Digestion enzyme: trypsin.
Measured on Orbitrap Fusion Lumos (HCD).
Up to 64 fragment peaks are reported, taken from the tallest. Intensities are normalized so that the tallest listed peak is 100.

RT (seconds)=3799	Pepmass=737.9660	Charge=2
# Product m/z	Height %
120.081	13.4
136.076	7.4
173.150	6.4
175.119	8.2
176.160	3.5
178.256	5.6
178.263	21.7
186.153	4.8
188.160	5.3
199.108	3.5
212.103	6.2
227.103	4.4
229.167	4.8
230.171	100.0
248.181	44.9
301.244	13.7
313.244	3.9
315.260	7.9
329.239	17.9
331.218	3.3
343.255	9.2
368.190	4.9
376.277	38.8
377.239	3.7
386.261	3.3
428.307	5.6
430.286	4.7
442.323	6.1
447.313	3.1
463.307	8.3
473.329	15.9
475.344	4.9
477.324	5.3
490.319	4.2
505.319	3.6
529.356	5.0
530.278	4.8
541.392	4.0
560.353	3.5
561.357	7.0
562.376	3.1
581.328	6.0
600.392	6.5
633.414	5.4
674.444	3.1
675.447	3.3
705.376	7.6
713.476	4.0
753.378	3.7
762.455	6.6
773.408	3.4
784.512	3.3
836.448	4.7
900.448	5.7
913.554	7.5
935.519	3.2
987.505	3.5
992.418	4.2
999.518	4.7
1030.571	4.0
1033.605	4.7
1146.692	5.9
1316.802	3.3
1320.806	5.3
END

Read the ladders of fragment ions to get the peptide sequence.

Precursor at m/z 737.9660 and 2+, hence neutral mass 1473.917 Da.

Reading from the C-terminal end, the y series starts at water plus a proton (19.018):
y1 376.277: +357.259 = K(+229.16)
y2 463.307: +87.030 = S
y3 562.376: +99.069 = V
y5 762.455: +200.079 = perhaps A + E (order unknown)
y? 1033.605: +271.150 = residues left unassigned
y? 1146.692: +113.087 = L/I
From: last y ion; to: whole peptide (MH+); difference: 328.23 = V with the terminal +229.16

b series, read from the N-terminus, beginning at a proton (1.007):
b1 329.239: +328.232 = V with the terminal +229.16
b2 442.323: +113.084 = L/I
b3 529.356: +87.033 = S
b4 600.392: +71.036 = A
b5 713.476: +113.084 = L/I
b6 784.512: +71.036 = A
b7 913.554: +129.042 = E
Taking water and the last b ion from MH+ leaves 543.36 = residues left unassigned

The matched sequence, [TMT6plex]-VISALAEVSK[TMT6plex], has a theoretical mass of 1473.917 Da. These steps cannot tell L from I.

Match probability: 0.99
Peak annotations: 230.171 is tag ion; 376.277 is y1; 329.239 is b1; 301.244 is a1; 463.307 is y2; 913.554 is b7; 762.455 is y5; 600.392 is b4; 442.323 is b2; 1146.692 is y9; 529.356 is b3; 1033.605 is y8; 713.476 is b5; 784.512 is b6; 562.376 is y3
Likely interfering peptide: [TMT6plex]-FM[Oxidation]QTFVLAPEGSVANK[TMT6plex] [z=3] - 490.319 is y2; 561.357 is y3; 753.378 is b4; 900.448 is b5; 999.518 is b6; 1030.571 is y8